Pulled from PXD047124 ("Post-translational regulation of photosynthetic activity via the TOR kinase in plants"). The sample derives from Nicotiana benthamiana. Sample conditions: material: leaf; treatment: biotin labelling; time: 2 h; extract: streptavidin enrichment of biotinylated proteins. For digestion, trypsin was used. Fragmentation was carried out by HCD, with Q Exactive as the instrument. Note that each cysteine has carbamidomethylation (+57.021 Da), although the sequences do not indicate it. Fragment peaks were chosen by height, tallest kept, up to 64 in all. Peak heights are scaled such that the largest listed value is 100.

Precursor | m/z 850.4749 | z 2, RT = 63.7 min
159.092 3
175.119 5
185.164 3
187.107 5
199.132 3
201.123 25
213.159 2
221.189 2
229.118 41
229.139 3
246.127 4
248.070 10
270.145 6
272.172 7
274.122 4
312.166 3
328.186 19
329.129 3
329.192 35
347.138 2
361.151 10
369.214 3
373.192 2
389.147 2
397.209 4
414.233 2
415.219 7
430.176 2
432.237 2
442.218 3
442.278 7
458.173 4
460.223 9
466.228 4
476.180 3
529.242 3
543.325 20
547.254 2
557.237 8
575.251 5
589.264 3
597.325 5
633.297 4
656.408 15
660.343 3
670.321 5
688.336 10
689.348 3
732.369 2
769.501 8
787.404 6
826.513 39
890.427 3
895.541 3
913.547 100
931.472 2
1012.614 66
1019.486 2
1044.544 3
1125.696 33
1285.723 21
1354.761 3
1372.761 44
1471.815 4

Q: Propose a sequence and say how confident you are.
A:
#1 DLVSCLVSGLLTIGPR [99%]

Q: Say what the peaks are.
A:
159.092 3 n/a
175.119 5 y1+
185.164 3 internal-LV-CO
187.107 5 internal-VS
199.132 3 n/a
201.123 25 a2+
213.159 2 internal-LV
221.189 2 n/a
229.118 41 b2+
229.139 3 n/a
246.127 4 internal-CL-CO
248.070 10 internal-SC
270.145 6 n/a
272.172 7 y2+
274.122 4 internal-CL
312.166 3 y3-NH3+
328.186 19 b3+
329.129 3 internal-VSC-H2O
329.192 35 y3+
347.138 2 internal-VSC
361.151 10 internal-SCL
369.214 3 internal-TIGP
373.192 2 internal-CLV
389.147 2 n/a
397.209 4 b4-H2O+
414.233 2 n/a
415.219 7 b4+
430.176 2 n/a
432.237 2 n/a
442.218 3 n/a
442.278 7 y4+
458.173 4 n/a
460.223 9 internal-LVSC
466.228 4 n/a
476.180 3 n/a
529.242 3 n/a
543.325 20 y5+
547.254 2 a5+
557.237 8 b5-H2O+
575.251 5 b5+
589.264 3 n/a
597.325 5 n/a
633.297 4 n/a
656.408 15 y6+
660.343 3 n/a
670.321 5 b6-H2O+
688.336 10 b6+
689.348 3 n/a
732.369 2 n/a
769.501 8 y7+
787.404 6 b7+
826.513 39 y8+
890.427 3 n/a
895.541 3 y9-H2O+
913.547 100 y9+
931.472 2 n/a
1012.614 66 y10+
1019.486 2 n/a
1044.544 3 b10+
1125.696 33 y11+
1285.723 21 y12+
1354.761 3 y13-H2O+
1372.761 44 y13+
1471.815 4 y14+

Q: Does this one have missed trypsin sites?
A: The peptide contains none.